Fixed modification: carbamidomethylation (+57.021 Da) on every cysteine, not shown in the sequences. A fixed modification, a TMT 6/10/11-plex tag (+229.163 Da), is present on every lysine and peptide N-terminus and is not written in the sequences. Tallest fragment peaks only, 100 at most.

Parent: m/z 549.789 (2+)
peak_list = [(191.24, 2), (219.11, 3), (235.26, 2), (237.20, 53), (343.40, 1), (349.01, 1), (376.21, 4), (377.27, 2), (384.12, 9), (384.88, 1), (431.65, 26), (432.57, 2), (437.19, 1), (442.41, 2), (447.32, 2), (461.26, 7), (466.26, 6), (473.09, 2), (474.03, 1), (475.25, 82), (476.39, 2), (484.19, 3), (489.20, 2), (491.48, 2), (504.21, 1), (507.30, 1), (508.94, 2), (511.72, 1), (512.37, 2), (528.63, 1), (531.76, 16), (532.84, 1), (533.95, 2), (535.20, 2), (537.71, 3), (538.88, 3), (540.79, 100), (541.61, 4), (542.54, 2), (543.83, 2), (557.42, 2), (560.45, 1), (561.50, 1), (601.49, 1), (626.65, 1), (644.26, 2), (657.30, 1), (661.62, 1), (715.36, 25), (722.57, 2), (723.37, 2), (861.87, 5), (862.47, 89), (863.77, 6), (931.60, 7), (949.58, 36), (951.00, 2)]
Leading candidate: IVDSAFSM - 0.99
Mods: only the fixed ones; Calculated mass: 1097.5630 Da; Explained intensity: 60%; Bonds covered: 5 of 7; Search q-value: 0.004; Measured neutral mass: 1097.563 Da
Ion assignments: 540.79: p-H2O++; 862.47: b6; 237.20: y2; 949.58: b7; 715.36: b5; 384.12: y3; 931.60: b7-H2O; 219.11: y2-H2O; 442.41: b2; 644.26: b4

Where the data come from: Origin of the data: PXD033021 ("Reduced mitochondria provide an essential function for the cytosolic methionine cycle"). The sample material stems from Paratrimastix pyriformis. Differential centrifugation fractions (9 pellets plus cytosol); SP3 trypsin digestion; TMT10plex labelling; pooled and high-pH reversed-phase fractionated into 8 fractions; nanoLC on 50 cm EASY-Spray column, Orbitrap Fusion SPS-MS3. Conditions of this sample: material: cells; tmt channels: differential centrifugation subcellular fractions (LOPIT). The digesting enzyme was trypsin. Instrument: Orbitrap Fusion, CID. Fragment m/z values are accurate only to about 0.5.